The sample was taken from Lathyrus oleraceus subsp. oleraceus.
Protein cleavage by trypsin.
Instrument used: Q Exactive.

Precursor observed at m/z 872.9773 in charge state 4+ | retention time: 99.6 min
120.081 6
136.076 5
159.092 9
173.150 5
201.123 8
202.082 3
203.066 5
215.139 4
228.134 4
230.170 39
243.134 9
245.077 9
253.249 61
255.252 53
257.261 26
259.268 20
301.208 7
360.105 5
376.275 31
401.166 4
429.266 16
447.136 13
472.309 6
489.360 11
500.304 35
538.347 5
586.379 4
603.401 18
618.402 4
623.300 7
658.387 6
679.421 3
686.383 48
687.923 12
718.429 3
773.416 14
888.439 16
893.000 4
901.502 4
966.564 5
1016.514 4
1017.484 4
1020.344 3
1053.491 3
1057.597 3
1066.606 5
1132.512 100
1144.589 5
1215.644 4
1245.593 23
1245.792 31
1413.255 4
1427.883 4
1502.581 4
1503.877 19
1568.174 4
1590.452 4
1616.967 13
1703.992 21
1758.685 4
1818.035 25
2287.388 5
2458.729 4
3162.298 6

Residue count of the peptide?
25 residues in total.

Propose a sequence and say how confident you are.
1. [TMT6plex]-AQAWSDEDLLEALNSLEEGLK[TMT6plex]DNIK[TMT6plex] (99%)

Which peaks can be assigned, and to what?
b8: 1132.51
b4: 686.38
tag ion: 230.17
b3: 500.30
y1: 376.28
y7: 1245.79
y12: 1818.04
b9: 1245.59
y11: 1703.99
y9: 1503.88
y3: 603.40
b6: 888.44
b2: 429.27
b5: 773.42
y10: 1616.97
SDED internal: 447.14
y8 2+: 687.92
y2: 489.36
LE internal: 243.13
DE internal: 245.08
W immonium: 159.09
SL internal: 201.12
b1: 301.21
a3: 472.31
a4: 658.39
SD internal: 203.07
y5 2+: 538.35
DED internal: 360.11
b7: 1017.48
LN internal: 228.13
y3-NH3: 586.38
LE-CO internal: 215.14
NS internal: 202.08
y15-NH3 2+: 1057.60
y4: 718.43

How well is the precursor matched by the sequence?
Error +4.2 ppm vs. calculated m/z 872.9736.

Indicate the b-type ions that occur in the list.
b1, b2, b3, b4, b5, b6, b7, b8 and b9.

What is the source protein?
V-type proton ATPase subunit H (KIW84_042760, A0A9D5AQX7, Pisum sativum), residues 304 to 328.

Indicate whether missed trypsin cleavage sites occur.
1, located after K21.